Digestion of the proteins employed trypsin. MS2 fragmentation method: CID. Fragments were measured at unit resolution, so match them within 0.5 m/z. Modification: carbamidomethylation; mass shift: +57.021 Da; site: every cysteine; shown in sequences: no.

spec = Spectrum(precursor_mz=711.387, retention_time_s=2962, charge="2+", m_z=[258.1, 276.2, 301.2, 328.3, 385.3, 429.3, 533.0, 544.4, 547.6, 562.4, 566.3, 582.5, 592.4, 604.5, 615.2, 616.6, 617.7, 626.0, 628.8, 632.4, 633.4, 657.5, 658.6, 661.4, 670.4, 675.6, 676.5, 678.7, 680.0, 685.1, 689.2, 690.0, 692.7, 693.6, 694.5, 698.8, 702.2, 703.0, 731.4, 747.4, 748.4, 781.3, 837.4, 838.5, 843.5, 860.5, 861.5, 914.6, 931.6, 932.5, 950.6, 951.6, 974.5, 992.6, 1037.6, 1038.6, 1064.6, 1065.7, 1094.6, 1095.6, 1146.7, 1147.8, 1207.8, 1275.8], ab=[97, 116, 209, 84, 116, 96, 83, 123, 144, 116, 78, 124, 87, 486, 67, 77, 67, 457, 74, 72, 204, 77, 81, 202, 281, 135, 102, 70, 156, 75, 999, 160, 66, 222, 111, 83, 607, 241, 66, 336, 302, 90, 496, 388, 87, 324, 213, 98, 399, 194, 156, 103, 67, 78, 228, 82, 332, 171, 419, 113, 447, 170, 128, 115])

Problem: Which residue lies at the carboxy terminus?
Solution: The residue is lysine (K).

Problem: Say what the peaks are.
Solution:
y2 +EK	276.2
y6	633.4
y7 +N	747.4
y8 +I	860.5
y9 +A	931.6
y10 +Y	1094.6
y11 +L	1207.8
y11^2	604.5
b3 +TLL	328.3
b5 +YA	562.4
b11	1146.7
b12 +E	1275.8
y2-18	258.1
b5-18	544.4
b6-18	657.5
p-18^2	702.2
y8 M+1	861.5
y9 M+1	932.5
y10 M+1	1095.6
b11 M+1	1147.8

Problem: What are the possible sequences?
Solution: TLLYAINGGKDEK [0.99]

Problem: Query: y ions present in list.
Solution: y2, y6, y7, y8, y9, y10 and y11.

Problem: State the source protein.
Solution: Formate acetyltransferase (pflB, Q99WZ7), residues 436 to 448.